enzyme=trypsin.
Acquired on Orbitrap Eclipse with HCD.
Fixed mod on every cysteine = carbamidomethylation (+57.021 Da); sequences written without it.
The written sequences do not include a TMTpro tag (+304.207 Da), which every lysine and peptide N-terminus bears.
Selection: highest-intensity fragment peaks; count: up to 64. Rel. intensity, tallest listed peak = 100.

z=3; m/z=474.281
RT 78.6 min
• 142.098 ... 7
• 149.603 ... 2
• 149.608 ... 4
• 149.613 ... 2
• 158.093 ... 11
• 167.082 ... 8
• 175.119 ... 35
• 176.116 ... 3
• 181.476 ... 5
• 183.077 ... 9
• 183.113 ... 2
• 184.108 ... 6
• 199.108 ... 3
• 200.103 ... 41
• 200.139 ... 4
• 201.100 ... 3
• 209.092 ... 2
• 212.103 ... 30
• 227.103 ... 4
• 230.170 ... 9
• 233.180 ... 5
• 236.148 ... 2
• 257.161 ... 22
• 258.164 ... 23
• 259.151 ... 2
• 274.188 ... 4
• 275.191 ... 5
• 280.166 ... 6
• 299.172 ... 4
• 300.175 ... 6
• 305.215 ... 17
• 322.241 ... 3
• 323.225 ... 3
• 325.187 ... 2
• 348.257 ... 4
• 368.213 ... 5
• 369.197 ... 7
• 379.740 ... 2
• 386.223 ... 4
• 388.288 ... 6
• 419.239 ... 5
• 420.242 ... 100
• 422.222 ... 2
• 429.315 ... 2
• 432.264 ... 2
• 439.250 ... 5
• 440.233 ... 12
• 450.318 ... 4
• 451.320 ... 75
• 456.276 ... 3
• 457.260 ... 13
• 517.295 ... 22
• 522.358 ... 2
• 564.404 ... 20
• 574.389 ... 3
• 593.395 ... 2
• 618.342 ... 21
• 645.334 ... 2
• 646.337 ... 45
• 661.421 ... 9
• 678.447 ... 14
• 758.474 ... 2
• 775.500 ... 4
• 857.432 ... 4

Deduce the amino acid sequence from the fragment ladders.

The precursor has m/z 474.281 and charge 3+, which gives a neutral mass of 1419.821 Da.

y series (read from the C-terminus; start 19.018, water plus a proton):
y1 451.320: +432.302 = K(+304.21)
y2 564.404: +113.084 = L/I
y3 678.447: +114.043 = N
y4 775.500: +97.053 = P
Going from the last y ion to the whole peptide (MH+): 645.33 = residues left unassigned

Series: b; read from: N-terminus; start: a proton (1.007):
b1 420.242: +419.235 = D with the terminal +304.21
b2 517.295: +97.053 = P
b3 646.337: +129.042 = E
b5 857.432: +211.095 = a mass that would fit N + P
Step from the last b ion to MH+ less water: 545.39 = a mass that would fit K(+304.21) + L/I

We match the spectrum to DPEPNIK, calculated mass 1419.822 Da. These steps cannot tell L from I.

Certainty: very high
Assigned peaks: y1 = 451.32 | y2 = 564.40 | y3 = 678.45 | y4 = 775.50 | b1 = 420.24 | b2 = 517.30 | b3 = 646.34 | b5 = 857.43 | y3-NH3 = 661.42 | y4-NH3 = 758.47 | y4-NH3^2+ = 379.74 | a3 = 618.34 | internal-PN-CO = 184.11 | internal-PE-CO = 199.11 | internal-PE-H2O = 209.09 | internal-PN = 212.10 | internal-PE = 227.10 | internal-PNI = 325.19 | whole tag = 305.22